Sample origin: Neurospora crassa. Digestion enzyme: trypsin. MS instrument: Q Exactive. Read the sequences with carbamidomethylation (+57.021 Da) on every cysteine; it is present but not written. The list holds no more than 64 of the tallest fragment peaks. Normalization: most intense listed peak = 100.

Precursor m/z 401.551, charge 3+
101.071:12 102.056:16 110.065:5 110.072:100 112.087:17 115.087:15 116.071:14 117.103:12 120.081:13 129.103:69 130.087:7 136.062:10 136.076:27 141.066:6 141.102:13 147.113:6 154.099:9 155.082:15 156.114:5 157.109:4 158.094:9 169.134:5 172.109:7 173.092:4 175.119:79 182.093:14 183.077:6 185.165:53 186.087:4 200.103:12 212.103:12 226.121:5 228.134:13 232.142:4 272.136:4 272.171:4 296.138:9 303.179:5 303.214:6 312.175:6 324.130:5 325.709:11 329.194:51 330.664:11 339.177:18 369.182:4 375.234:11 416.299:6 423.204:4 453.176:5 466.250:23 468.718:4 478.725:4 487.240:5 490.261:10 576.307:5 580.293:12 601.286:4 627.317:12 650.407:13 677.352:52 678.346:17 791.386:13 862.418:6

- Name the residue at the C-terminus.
  Arginine, symbol R.

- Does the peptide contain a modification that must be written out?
  No, there is none to report.

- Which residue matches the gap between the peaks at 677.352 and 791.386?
  The interval measures 114.034 and matches asparagine (N), residue mass 114.043.

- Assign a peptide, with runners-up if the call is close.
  {"IVQANPNHPGR": "99%"}

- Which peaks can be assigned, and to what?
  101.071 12 imm Q
102.056 16 unassigned
110.065 5 unassigned
110.072 100 imm H
112.087 17 imm R-NH3
115.087 15 unassigned
116.071 14 unassigned
117.103 12 unassigned
120.081 13 unassigned
129.103 69 unassigned
130.087 7 unassigned
136.062 10 unassigned
136.076 27 unassigned
141.066 6 unassigned
141.102 13 unassigned
147.113 6 unassigned
154.099 9 unassigned
155.082 15 PG internal
156.114 5 unassigned
157.109 4 y1-H2O
158.094 9 y1-NH3
169.134 5 unassigned
172.109 7 QA-CO internal
173.092 4 unassigned
175.119 79 y1
182.093 14 unassigned
183.077 6 unassigned
185.165 53 a2
186.087 4 AN internal
200.103 12 QA internal
212.103 12 NP internal
226.121 5 unassigned
228.134 13 VQ internal
232.142 4 y2
272.136 4 unassigned
272.171 4 unassigned
296.138 9 unassigned
303.179 5 unassigned
303.214 6 unassigned
312.175 6 unassigned
324.130 5 unassigned
325.709 11 unassigned
329.194 51 y3
330.664 11 y6-NH3^2+
339.177 18 y6^2+
369.182 4 unassigned
375.234 11 unassigned
416.299 6 unassigned
423.204 4 y8-NH3^2+
453.176 5 unassigned
466.250 23 y4
468.718 4 unassigned
478.725 4 unassigned
487.240 5 y9-NH3^2+
490.261 10 unassigned
576.307 5 unassigned
580.293 12 y5
601.286 4 unassigned
627.317 12 unassigned
650.407 13 unassigned
677.352 52 y6
678.346 17 unassigned
791.386 13 y7
862.418 6 y8

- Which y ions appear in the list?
  y1, y2, y3, y4, y5, y6, y7 and y8.